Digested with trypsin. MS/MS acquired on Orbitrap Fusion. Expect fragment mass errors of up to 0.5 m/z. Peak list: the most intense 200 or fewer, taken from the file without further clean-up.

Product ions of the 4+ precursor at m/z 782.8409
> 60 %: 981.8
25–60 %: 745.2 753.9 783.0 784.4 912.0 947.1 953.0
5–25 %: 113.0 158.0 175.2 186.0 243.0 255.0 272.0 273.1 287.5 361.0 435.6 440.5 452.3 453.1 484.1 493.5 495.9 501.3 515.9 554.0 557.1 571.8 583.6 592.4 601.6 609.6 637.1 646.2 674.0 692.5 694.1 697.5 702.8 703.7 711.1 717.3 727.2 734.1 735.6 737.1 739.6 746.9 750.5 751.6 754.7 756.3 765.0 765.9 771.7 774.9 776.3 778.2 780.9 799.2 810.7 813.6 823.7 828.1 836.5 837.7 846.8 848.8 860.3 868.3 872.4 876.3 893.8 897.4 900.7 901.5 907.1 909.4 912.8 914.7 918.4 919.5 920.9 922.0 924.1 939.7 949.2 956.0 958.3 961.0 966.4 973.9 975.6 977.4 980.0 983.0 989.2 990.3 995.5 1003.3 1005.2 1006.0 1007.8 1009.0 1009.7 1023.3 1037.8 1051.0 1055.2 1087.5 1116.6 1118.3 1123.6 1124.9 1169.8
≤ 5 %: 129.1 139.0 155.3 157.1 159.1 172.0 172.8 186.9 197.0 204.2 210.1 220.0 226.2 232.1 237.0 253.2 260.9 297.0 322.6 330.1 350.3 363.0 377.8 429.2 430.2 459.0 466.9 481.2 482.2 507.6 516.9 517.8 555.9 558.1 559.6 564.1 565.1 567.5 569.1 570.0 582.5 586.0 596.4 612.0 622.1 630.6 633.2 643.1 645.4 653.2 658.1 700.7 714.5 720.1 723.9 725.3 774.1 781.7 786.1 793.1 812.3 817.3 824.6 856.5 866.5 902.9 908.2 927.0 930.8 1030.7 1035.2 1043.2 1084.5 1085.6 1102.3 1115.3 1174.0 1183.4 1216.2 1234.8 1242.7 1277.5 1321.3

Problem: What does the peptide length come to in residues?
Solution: Number of residues: 28.

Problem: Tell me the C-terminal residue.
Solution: R (arginine).

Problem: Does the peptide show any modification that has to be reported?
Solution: No modification to report.

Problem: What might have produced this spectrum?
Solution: NASNQMHVHDTASNDSNSNTNSIDRENR (confidence 99%)

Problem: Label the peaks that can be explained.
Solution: 981.8 y_26^3; 912.0 y_16^2; 753.9 y_13^2 or b_14^2; 953.0 y_25^3; 186.0 b_2; 158.0 a_2 or y_1-NH3; 175.2 y_1; 697.5 b_13^2; 868.3 y_15^2; 1003.3 y_8; 557.1 y_4-NH3; 1087.5 y_9-NH3; 272.0 y_2-NH3; 646.2 b_6; 558.1 y_4-NH3 isotope

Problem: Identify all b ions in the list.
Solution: b2, b6 and b13.